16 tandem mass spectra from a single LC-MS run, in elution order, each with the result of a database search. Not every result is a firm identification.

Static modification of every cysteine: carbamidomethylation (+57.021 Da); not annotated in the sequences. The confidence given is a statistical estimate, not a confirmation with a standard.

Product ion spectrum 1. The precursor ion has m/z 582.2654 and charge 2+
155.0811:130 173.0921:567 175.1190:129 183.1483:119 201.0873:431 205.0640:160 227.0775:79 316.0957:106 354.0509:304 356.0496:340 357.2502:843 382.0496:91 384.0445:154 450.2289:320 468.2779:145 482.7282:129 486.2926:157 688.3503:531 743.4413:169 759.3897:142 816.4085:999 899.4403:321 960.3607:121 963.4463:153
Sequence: AEM[Oxidation]GASDEPIK
Chance of being right: 99%
Protein match: Glycine betaine/proline ABC transporter, periplasmic substrate-binding protein (SPO1131, Q5LUC3)
Cleavage: one end was not made by the enzyme
Order not fixed by the main ion series: A1-E2, S6-D7, P9-K11
Matched peaks: a_2 = 173.0921; b_2 = 201.0873; internal-M[Oxidation]G = 205.0640; y_3 = 357.2502; y_4-H2O = 468.2779; y_4 = 486.2926; y_6 = 688.3503; y_7 = 759.3897; y_8 = 816.4085; y_9 = 963.4463

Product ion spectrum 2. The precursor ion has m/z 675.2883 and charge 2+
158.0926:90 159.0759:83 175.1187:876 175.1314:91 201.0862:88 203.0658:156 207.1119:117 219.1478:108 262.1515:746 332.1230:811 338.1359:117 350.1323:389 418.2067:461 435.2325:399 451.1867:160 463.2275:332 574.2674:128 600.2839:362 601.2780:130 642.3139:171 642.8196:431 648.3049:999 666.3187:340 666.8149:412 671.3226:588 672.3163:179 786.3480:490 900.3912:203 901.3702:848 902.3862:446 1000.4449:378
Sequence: DSFVDN[Deamidated]AHSNSR
Chance of being right: 98%
Protein match: Porin domain-containing protein (SPO2290, Q5LR41)
Order not fixed by the main ion series: D1-S2, S9-N10
Matched peaks: y_1-NH3 = 158.0926; y_1 = 175.1187; b_2 = 203.0658; y_2 = 262.1515; b_3-H2O = 332.1230; b_3 = 350.1323; y_8++ = 451.1867; y_4 = 463.2275; y_10++ = 574.2674; y_5 = 600.2839; y_6 = 671.3226; y_7 = 786.3480; y_8 = 901.3702; y_9 = 1000.4449

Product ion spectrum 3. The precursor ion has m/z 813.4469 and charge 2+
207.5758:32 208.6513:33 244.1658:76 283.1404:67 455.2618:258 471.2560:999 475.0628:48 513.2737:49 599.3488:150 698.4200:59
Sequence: no peptide assigned

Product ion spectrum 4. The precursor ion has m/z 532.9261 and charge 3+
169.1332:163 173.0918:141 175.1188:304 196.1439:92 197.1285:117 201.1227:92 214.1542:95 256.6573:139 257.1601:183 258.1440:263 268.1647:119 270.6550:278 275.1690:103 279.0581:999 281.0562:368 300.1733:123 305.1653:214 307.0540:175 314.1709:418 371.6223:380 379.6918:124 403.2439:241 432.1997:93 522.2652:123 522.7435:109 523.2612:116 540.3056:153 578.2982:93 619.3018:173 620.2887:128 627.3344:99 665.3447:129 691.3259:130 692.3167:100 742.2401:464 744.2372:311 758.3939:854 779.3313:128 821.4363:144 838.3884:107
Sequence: RVFHSMFATEDQK as its M+1 isotope
Chance of being right: 99%
Protein match: enoyl-CoA hydratase (SPO0147, Q5LWT8)
Order not fixed by the main ion series: R1-F3, T9-D11, Q12-K13
Matched peaks: y_2-H2O = 257.1601; y_2-NH3 = 258.1440; b_4++ = 270.6550; y_2 = 275.1690; b_5-H2O++ = 305.1653; b_5++ = 314.1709; b_6++ = 379.6918; b_3 = 403.2439; b_4 = 540.3056; y_5 = 620.2887; b_5 = 627.3344; y_6 = 691.3259; y_7 = 838.3884

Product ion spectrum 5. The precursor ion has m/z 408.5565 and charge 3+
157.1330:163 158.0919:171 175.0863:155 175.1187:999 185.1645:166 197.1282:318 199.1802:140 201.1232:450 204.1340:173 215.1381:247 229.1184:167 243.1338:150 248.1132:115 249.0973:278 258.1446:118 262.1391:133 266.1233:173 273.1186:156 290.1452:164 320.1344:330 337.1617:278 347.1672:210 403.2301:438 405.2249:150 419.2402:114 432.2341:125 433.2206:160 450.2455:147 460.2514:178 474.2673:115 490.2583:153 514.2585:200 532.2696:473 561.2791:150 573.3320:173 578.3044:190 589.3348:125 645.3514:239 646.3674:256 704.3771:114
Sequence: QHAIQIEIDR as its M+1 isotope
Chance of being right: 99%
Protein match: N-formylglutamate amidohydrolase family protein (SPO3282, Q5LNC9)
Order not fixed by the main ion series: Q1-H2
Matched peaks: y_1-NH3 = 158.0919; y_1 = 175.1187; internal-ID-CO = 201.1232; internal-IE-CO = 215.1381; internal-ID = 229.1184; internal-IE = 243.1338; b_2-H2O = 248.1132; b_2-NH3 = 249.0973; b_2 = 266.1233; y_2-NH3 = 273.1186; y_2 = 290.1452; b_3-NH3 = 320.1344; b_3 = 337.1617; y_3 = 403.2301; b_4-H2O = 432.2341; b_4-NH3 = 433.2206; b_4 = 450.2455; y_4-H2O = 514.2585; y_4 = 532.2696; b_5-NH3 = 561.2791; b_5 = 578.3044; y_5 = 645.3514

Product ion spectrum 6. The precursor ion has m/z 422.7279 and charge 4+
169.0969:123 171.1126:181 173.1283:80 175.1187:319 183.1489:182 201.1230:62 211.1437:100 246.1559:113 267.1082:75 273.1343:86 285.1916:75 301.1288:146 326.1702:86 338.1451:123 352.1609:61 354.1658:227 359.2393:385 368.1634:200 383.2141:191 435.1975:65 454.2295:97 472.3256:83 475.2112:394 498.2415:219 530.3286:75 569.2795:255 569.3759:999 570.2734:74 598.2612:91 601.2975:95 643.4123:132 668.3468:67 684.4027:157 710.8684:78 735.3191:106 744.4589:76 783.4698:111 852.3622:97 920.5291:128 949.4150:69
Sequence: AVPAEHYHVDPILAR
Chance of being right: 99%
Protein match: Citrate synthase (gltA, Q5LRH1)
Cleavage: one end was not made by the enzyme
Order not fixed by the main ion series: A1-V2, A4-Y7
Matched peaks: internal-PA = 169.0969; b_2 = 171.1126; y_1 = 175.1187; internal-PI-CO = 183.1489; internal-PI = 211.1437; y_2 = 246.1559; internal-EH = 267.1082; internal-HY-CO = 273.1343; y_5++ = 285.1916; internal-HY = 301.1288; internal-DPI = 326.1702; internal-AEH = 338.1451; internal-HVD = 352.1609; y_3 = 359.2393; internal-PAEH = 435.1975; y_4 = 472.3256; y_5 = 569.3759; internal-PAEHY = 598.2612; y_6 = 684.4027; y_12++ = 710.8684; internal-PAEHYH = 735.3191; y_7 = 783.4698; y_8 = 920.5291

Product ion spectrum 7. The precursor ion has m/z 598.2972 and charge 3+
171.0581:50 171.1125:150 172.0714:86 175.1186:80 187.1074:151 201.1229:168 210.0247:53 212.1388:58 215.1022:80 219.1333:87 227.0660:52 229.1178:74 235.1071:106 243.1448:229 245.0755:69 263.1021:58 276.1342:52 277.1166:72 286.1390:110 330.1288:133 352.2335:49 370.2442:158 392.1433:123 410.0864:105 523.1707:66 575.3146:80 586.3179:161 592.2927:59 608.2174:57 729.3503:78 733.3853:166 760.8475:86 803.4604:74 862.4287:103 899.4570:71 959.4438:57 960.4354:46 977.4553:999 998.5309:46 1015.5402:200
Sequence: ASEAYVGPSQNLTLADR as its M+1 isotope
Chance of being right: 30%
Alternatives: ASEAYVGPSQN[Deamidated]LTLADR, probability 15%; ASEAYVGPSQ[Deamidated]NLTLADR, probability 5%; something else, probability 50%
Deamidation and a 13C precursor both add about 1 Da.
Matched peaks (best match): y_1 = 175.1186; y_5 = 575.3146; y_11++ = 586.3179; precursor-NH3+++ = 592.2927

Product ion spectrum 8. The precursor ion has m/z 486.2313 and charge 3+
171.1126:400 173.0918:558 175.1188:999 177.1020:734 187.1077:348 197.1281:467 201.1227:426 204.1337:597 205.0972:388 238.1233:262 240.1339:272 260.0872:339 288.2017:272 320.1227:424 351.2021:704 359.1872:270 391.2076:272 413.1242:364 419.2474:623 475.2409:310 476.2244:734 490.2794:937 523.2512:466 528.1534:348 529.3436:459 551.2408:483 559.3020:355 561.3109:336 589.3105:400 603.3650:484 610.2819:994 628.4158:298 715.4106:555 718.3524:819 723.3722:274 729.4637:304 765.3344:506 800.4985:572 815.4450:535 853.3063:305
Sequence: LDCHDPDLAMLR as its M+1 isotope
Chance of being right: 99%
Protein match: DNA primase (dnaG, Q5LSL8)
Order not fixed by the main ion series: L1-D5, P6-D7
Matched peaks: y_1 = 175.1188; a_2 = 201.1227; y_2 = 288.2017; internal-DCH = 413.1242; y_3 = 419.2474; y_4 = 490.2794; internal-DCHD = 528.1534; y_5 = 603.3650; y_7 = 815.4450; b_7 = 853.3063

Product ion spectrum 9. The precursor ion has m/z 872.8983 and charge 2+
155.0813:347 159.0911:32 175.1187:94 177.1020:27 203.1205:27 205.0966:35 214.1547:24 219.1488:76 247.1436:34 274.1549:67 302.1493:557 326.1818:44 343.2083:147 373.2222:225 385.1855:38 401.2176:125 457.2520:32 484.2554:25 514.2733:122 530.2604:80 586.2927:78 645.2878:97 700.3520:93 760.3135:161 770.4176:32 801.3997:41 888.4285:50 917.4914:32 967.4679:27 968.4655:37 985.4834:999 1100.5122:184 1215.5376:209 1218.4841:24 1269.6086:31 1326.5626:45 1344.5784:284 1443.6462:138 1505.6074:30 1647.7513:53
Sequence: PGFVEDDPSTWGNPAR
Chance of being right: 99%
Protein match: Protein translocase subunit SecA 1 (secA1, Q5LWK0)
Order not fixed by the main ion series: P14-A15
Matched peaks: b_2 = 155.0813; immonium W = 159.0911; y_1 = 175.1187; internal-GF-CO = 177.1020; internal-GF = 205.0966; internal-FV-CO = 219.1488; internal-FV = 247.1436; a_3 = 274.1549; b_3 = 302.1493; y_3-NH3 = 326.1818; y_3 = 343.2083; a_4 = 373.2222; b_4 = 401.2176; y_4 = 457.2520; y_5 = 514.2733; b_5 = 530.2604; b_6 = 645.2878; y_6 = 700.3520; b_7 = 760.3135; y_7 = 801.3997; y_8 = 888.4285; y_9-H2O = 967.4679; y_9-NH3 = 968.4655; y_9 = 985.4834; y_10 = 1100.5122; y_11 = 1215.5376; y_12-H2O = 1326.5626; y_12 = 1344.5784; y_13 = 1443.6462; y_15 = 1647.7513

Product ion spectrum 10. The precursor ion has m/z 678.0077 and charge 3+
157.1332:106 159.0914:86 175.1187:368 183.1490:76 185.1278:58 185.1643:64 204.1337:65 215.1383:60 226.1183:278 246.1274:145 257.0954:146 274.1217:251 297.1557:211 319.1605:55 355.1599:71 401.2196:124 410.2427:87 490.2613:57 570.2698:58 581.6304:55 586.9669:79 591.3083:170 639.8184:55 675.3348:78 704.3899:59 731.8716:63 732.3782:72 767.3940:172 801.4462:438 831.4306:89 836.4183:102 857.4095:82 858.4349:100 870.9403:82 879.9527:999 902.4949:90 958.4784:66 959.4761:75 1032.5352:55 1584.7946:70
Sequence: LCPQAIAPQETPLTLSDR, carrying a sodium ion in place of a proton (+21.982 Da) at an undetermined site
Chance of being right: 90%
Protein match: Esterase EstC, putative (SPOA0433, Q5LKE8)
Matched peaks: internal-AI-CO = 157.1332; y_1 = 175.1187; internal-AI = 185.1278; internal-LT = 215.1383; internal-PQ = 226.1183; a_2 = 246.1274; b_2 = 274.1217; internal-PQA = 297.1557; y_4 = 490.2613; b_5 = 570.2698; y_16+++ = 586.9669; y_5 = 591.3083; y_11++ = 639.8184; y_12++ = 675.3348; y_6 = 704.3899; y_13++ = 731.8716; y_13++ 13C = 732.3782; y_14++ = 767.3940; y_7 = 801.4462; y_15++ = 831.4306; y_16-H2O++ = 870.9403; y_16++ = 879.9527; y_8 = 902.4949

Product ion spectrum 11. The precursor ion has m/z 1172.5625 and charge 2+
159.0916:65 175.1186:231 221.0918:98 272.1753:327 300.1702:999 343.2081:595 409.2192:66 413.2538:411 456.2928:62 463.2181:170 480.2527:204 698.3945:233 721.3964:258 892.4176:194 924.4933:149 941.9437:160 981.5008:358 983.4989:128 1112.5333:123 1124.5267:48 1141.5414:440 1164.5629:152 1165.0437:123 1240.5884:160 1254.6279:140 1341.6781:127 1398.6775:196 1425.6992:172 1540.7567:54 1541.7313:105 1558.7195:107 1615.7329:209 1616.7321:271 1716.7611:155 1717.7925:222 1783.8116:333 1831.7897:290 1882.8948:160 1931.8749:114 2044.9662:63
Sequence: IWLVDTGCGSICGPEGGQLPAR as its M+1 isotope
Chance of being right: 99%
Protein match: Metallo-beta-lactamase family protein (SPO2038, Q5LRT6)
Order not fixed by the main ion series: I1-W2, G9-S10, P14-E15, G16-Q18, P20-A21
Matched peaks: immonium W = 159.0916; y_1 = 175.1186; a_2 = 272.1753; b_2 = 300.1702; y_3 = 343.2081; b_3 = 413.2538; y_4 = 456.2928; y_7 = 698.3945; y_9 = 924.4933; y_10 = 981.5008; y_11 = 1141.5414; y_12 = 1254.6279; y_14 = 1398.6775; y_15 = 1558.7195; y_16 = 1615.7329; y_16 13C = 1616.7321; y_17 = 1716.7611; y_18 = 1831.7897

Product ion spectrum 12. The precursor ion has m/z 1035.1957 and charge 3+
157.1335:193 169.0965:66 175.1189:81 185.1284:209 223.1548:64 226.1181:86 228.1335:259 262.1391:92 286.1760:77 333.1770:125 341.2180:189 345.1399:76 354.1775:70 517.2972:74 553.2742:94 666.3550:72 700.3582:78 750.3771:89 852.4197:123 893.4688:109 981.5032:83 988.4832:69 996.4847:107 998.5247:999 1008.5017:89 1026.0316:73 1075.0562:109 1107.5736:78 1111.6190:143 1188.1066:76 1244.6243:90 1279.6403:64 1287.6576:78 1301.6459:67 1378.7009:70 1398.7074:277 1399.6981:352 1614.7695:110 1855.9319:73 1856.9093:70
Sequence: ALTDQAQNLWHVSNLYHIPQQQALADK as its M+1 isotope
Chance of being right: 90%
Protein match: Acetylornithine aminotransferase (argD, Q5LUU0)
Order not fixed by the main ion series: A1-L2, D4-Q5, A6-Q7, N8-W10, H11-H17, P19-Q22, A23-L24, D26-K27
Matched peaks: a_2 = 157.1335; b_2 = 185.1284; internal-PQ = 226.1181; internal-NL = 228.1335; y_2 = 262.1391; b_3 = 286.1760; y_3 = 333.1770; internal-TDQ = 345.1399; internal-PQQ = 354.1775; y_5 = 517.2972; internal-PQQQA = 553.2742; internal-PQQQAL = 666.3550; y_17++ = 981.5032; b_17++ = 996.4847; y_9 = 998.5247; y_10 = 1111.6190; y_20++ = 1188.1066; y_22++ = 1287.6576

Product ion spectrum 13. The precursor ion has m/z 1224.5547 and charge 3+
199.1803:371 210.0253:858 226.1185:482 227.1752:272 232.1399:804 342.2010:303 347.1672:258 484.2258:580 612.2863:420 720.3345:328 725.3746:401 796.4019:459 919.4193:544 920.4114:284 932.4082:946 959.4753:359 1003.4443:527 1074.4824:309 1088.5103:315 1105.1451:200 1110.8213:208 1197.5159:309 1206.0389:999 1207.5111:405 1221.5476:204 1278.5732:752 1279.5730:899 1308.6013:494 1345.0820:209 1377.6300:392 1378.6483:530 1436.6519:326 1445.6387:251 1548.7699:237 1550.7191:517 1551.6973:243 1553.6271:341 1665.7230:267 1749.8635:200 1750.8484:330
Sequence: ILDPQGGTSLYDPTCGSGGMLNQGYEYALQHDGR as its M+1 isotope
Chance of being right: 80%
Alternatives: ILDPQ[Deamidated]GGTSLYDPTCGSGGMLNQGYEYALQHDGR, probability 10%
Deamidation and a 13C precursor both add about 1 Da.
Protein match: site-specific DNA-methyltransferase (adenine-specific) (hsdM, Q5LPW6)
Matched peaks (best match): a_2 = 199.1803; internal-PQ = 226.1185; b_2 = 227.1752; y_2 = 232.1399; b_3 = 342.2010; y_3 = 347.1672; y_4 = 484.2258; y_5 = 612.2863; y_6 = 725.3746; y_7 = 796.4019; y_8 = 959.4753; y_9 = 1088.5103; y_22-NH3++ = 1197.5159; y_22++ = 1206.0389; y_11 = 1308.6013; y_24++ = 1345.0820; y_12 = 1436.6519; y_13 = 1550.7191

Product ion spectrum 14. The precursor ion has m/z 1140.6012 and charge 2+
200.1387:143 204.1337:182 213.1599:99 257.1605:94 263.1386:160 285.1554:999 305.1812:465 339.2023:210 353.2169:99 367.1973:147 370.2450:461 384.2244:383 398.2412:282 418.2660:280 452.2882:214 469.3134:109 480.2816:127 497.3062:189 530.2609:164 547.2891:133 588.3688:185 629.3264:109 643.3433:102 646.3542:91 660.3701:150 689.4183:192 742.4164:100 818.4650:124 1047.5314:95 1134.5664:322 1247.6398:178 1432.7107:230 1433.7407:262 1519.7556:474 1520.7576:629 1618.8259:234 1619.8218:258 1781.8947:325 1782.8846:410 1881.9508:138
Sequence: IGNIVYVSGQISNDETGLITGK as its M+2 isotope
Chance of being right: 99%
Protein match: Endoribonuclease L-PSP family protein (SPO3730, Q5LM34)
Order not fixed by the main ion series: I1-N3, S8-Q10, N13-D14, G17-L18, G21-K22
Matched peaks: y_2 = 204.1337; internal-IV = 213.1599; a_3 = 257.1605; internal-VY = 263.1386; b_3 = 285.1554; y_3 = 305.1812; a_4 = 370.2450; internal-GNIV = 384.2244; b_4 = 398.2412; y_4 = 418.2660; a_5 = 469.3134; b_5-NH3 = 480.2816; b_5 = 497.3062; y_6 = 588.3688; b_6-NH3 = 643.3433; b_6 = 660.3701; y_7 = 689.4183; b_7-NH3 = 742.4164; y_8 = 818.4650; y_10 = 1047.5314; y_11 = 1134.5664; y_12 = 1247.6398; y_15 = 1519.7556; y_15 13C = 1520.7576; y_16 = 1618.8259; y_16 13C = 1619.8218; y_17 = 1781.8947; y_17 13C = 1782.8846

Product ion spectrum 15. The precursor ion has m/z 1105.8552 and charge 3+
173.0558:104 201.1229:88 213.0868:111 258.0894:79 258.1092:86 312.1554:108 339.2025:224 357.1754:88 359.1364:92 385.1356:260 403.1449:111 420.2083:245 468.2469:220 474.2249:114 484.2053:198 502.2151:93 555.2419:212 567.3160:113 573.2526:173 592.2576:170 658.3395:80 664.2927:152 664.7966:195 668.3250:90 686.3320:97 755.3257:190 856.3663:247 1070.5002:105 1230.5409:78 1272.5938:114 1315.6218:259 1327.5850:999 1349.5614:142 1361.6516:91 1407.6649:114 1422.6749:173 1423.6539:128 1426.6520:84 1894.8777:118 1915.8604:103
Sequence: GDETVAISGLDTIQPLQEVPCTITYGDGSEK with a sodium ion in place of a proton (+21.982 Da) (unlocalised)
Chance of being right: 40%
Alternatives: something else, probability 60%
Matched peaks: b_2 = 173.0558; internal-TV = 201.1229; internal-PC = 258.0894; internal-IQP = 339.2025; internal-PCT = 359.1364; b_4-H2O = 385.1356; b_4 = 403.1449; y_4 = 420.2083; b_5-H2O = 484.2053; b_5 = 502.2151; b_6-H2O = 555.2419; b_6 = 573.2526; y_6 = 592.2576; a_7 = 658.3395; y_12++ = 664.2927; y_12++ 13C = 664.7966; b_7-H2O = 668.3250; b_7 = 686.3320; y_7 = 755.3257; y_8 = 856.3663; y_10 = 1070.5002; y_11 = 1230.5409; y_24++ = 1315.6218; y_12 = 1327.5850; y_26++ = 1407.6649; y_13 = 1426.6520; y_17 = 1915.8604

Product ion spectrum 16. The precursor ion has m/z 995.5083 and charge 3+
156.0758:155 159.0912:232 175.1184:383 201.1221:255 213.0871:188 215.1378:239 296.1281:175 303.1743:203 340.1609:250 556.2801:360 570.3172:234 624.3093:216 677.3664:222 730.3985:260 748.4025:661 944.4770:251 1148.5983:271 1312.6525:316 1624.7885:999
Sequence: TLVQGAIM[Oxidation]EGLVMPDTYADTLAQFVGAR as its M+1 isotope
Chance of being right: 45%
Alternatives: TLVQGAIMEGLVM[Oxidation]PDTYADTLAQFVGAR as its M+1 isotope, probability 45%
Too few site-determining ions to place the modification firmly.
Protein match: PpiC domain-containing protein (SPO2145, Q5LRI3)
Matched peaks (best match): y_1 = 175.1184; internal-PD = 213.0871; b_2 = 215.1378; y_3 = 303.1743; b_6 = 570.3172; y_6 = 677.3664; y_7 = 748.4025; y_11 = 1148.5983; y_15 = 1624.7885

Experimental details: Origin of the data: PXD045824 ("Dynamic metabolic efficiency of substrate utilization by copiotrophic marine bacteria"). Species listed for the study: Alteromonas macleodii and Ruegeria pomeroyi DSS-3. Protein digestion was performed with trypsin. The mass spectrometer used for acquisition was Orbitrap Fusion.